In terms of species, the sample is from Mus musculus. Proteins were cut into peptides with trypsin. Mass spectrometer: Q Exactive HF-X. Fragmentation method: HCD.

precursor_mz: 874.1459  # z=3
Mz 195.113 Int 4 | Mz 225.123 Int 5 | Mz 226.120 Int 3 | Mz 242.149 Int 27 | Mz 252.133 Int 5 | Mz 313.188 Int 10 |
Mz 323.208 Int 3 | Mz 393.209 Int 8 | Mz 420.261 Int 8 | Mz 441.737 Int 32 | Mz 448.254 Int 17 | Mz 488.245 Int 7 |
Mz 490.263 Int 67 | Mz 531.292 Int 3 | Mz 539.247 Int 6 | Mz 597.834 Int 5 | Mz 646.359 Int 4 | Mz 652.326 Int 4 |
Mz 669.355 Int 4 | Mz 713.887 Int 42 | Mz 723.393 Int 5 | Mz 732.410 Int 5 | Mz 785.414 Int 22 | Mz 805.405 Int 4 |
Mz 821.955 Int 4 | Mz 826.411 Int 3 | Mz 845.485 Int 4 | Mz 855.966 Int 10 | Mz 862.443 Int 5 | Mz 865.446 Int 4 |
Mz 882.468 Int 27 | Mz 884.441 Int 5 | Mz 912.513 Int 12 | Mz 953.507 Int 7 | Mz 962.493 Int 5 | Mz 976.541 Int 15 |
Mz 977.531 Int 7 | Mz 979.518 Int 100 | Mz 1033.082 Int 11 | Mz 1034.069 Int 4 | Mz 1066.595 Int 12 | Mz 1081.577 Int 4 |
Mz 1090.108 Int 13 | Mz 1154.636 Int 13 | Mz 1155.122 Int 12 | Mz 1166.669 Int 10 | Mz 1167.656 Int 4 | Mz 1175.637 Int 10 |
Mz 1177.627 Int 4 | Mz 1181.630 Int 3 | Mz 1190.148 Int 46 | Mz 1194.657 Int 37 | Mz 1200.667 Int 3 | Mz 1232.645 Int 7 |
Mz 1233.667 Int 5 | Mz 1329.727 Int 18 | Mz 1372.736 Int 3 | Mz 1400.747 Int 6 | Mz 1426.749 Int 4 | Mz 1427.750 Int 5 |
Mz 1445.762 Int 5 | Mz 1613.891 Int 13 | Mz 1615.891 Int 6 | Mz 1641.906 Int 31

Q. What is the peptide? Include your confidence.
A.
1. LQAENLQLRQPPGPVPPPSLPSER: confident

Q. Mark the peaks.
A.
195.11	int PP
225.12	b_2-NH3
226.12	int QP
242.15	b_2
252.13	int PPG
313.19	b_3
393.21	y_7++
441.74	y_8++
448.25	int PPGPV
488.25	y_4
490.26	y_9++
531.29	y_10-NH3++
539.25	b_5-NH3
597.83	b_10++
646.36	b_11++
652.33	b_6-NH3
669.36	b_6
713.89	y_14++
723.39	b_13++
785.41	y_7
855.97	y_16++
865.45	y_8-NH3
882.47	y_8
912.51	y_17++
962.49	y_9-NH3
976.54	y_18++
979.52	y_9
1033.08	y_19++
1066.60	b_9
1081.58	y_20-NH3++
1090.11	y_20++
1154.64	y_21++
1166.67	a_10
1175.64	y_11
1177.63	b_10-NH3
1181.63	y_22-NH3++
1190.15	y_22++
1194.66	b_10
1232.65	y_12
1329.73	y_13
1426.75	y_14
1427.75	b_13-H2O
1445.76	b_13
1641.91	b_15

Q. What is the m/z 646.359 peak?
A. The ion b_11++ accounts for m/z 646.359: the first 11 residues (LQAENLQLRQP), charge 2+.